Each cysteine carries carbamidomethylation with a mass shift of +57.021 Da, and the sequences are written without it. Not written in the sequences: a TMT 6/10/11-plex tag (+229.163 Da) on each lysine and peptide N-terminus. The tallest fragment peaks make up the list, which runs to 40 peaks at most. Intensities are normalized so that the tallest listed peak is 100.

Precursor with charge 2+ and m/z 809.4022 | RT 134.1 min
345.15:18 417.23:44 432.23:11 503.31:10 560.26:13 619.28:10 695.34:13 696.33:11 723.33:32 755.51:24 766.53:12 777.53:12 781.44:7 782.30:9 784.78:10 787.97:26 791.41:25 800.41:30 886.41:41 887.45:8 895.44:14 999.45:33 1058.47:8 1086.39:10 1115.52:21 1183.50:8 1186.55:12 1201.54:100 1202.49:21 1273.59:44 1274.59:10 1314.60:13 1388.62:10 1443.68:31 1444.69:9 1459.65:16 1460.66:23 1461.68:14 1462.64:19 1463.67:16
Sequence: DSAGYYLSDLER, probability 99%
PTMs: only the fixed ones
Elemental formula: C68[13C]4H109N16[15N]O25
Monoisotopic mass: 1616.7885 Da
Precursor mass error: +0.8 ppm
Explained intensity: 71%
Bond coverage: 11 of 11
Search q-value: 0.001
From protein: Guanine nucleotide-binding protein G(t) subunit alpha-1 (Gnat1, P20612)
Location: 146-157
Order taken from the database: none
Labelled peaks: y3 +LER 417.23; y5 +SD 619.28; y7 +YL 895.44; y8 +Y 1058.47; y9 +G 1115.52; y10 +A 1186.55; y11 +S 1273.59; b1 +D 345.15; b2 +S 432.23; b3 +A 503.31; b4 +G 560.26; b5 +Y 723.33; b6 +Y 886.41; b7 +L 999.45; b8 +S 1086.39; b9 +D 1201.54; b10 +L 1314.60; b11 +E 1443.68; b9-H2O 1183.50; a5 695.34; parent-H2O++ 800.41; b6 M+1 887.45; b9 M+1 1202.49; y11 M+1 1274.59; b11 M+1 1444.69

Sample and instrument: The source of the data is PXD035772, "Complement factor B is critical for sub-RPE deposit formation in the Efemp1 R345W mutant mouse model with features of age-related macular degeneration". Species sampled: Mus musculus. The sample was digested using trypsin. MS instrument: Orbitrap Fusion Lumos | fragmentation: CID. Low-resolution MS/MS; allow 0.5 m/z on fragment masses.